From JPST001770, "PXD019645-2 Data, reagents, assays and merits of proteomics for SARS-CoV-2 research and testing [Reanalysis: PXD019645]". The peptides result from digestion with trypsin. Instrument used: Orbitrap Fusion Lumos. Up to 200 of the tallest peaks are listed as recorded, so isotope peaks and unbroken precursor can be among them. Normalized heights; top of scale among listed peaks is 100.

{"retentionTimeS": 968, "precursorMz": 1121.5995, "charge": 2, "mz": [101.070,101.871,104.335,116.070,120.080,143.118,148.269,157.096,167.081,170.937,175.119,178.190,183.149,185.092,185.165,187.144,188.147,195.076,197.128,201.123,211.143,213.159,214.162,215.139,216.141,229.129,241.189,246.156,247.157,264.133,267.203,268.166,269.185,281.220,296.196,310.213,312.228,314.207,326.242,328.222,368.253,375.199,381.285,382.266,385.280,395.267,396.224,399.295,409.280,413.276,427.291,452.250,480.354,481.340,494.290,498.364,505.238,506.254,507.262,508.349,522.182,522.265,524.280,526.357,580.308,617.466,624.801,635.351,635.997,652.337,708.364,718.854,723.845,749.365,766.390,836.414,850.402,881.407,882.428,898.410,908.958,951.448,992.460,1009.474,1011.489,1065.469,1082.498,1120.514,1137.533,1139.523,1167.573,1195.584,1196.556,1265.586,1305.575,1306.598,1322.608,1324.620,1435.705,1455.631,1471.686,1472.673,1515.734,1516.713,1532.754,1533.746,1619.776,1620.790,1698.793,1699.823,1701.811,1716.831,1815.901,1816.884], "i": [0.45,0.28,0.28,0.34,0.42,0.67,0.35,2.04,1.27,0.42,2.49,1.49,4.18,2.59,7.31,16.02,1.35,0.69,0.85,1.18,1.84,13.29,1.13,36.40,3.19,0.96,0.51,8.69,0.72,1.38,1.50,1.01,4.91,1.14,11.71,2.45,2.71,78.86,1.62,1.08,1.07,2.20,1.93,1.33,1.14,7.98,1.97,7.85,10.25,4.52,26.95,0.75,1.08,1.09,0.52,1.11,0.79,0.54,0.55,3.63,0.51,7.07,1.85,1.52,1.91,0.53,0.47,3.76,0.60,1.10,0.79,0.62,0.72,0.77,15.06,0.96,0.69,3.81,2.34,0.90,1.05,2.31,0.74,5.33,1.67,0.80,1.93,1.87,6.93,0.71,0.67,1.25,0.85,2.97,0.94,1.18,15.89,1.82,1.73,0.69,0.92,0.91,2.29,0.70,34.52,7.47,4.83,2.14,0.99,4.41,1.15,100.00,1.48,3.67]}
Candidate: TIVLVPSPLGQQQDMIFEAR
Estimated probability: 99%
Elemental formula: C100H164N26O30S; Share of listed intensity explained: 86%; Cleavages seen: 17 of 19; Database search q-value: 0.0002; Measured neutral mass: 2241.184 Da
Annotated peaks:
m/z 101.070: imm(Q)
m/z 120.080: imm(F)
m/z 157.096: int PS-CO
m/z 167.081: int PS-H2O
m/z 175.119: y1
m/z 183.149: int PL-CO
m/z 185.092: int PS
m/z 185.165: int IV-CO
m/z 187.144: a2
m/z 188.147: a2 iso1
m/z 197.128: b2-H2O
m/z 211.143: int PL
m/z 213.159: int IV
m/z 214.162: int IV iso1
m/z 215.139: b2
m/z 216.141: b2 iso1
m/z 229.129: y2-NH3
m/z 246.156: y2
m/z 247.157: y2 iso1
m/z 268.166: int PLG
m/z 296.196: b3-H2O
m/z 310.213: int LVP
m/z 312.228: int VLV
m/z 314.207: b3
m/z 326.242: int IVL
m/z 375.199: y3
m/z 396.224: int PLGQ
m/z 399.295: a4
m/z 409.280: b4-H2O
m/z 427.291: b4
m/z 452.250: int PSPLG
m/z 498.364: a5
m/z 505.238: y4-NH3
m/z 508.349: b5-H2O
m/z 522.265: y4
m/z 524.280: int PLGQQ
m/z 526.357: b5
m/z 580.308: int PSPLGQ
m/z 635.351: y5
m/z 652.337: int PLGQQQ
m/z 749.365: y6-NH3
m/z 766.390: y6
m/z 850.402: y15-NH3^2+
m/z 1009.474: y8
m/z 1137.533: y9
m/z 1265.586: y10
m/z 1305.575: y11-NH3
m/z 1322.608: y11
m/z 1435.705: y12
m/z 1515.734: y13-NH3
m/z 1532.754: y13
m/z 1533.746: y13 iso1
m/z 1619.776: y14
m/z 1620.790: y14 iso1
m/z 1716.831: y15
m/z 1815.901: y16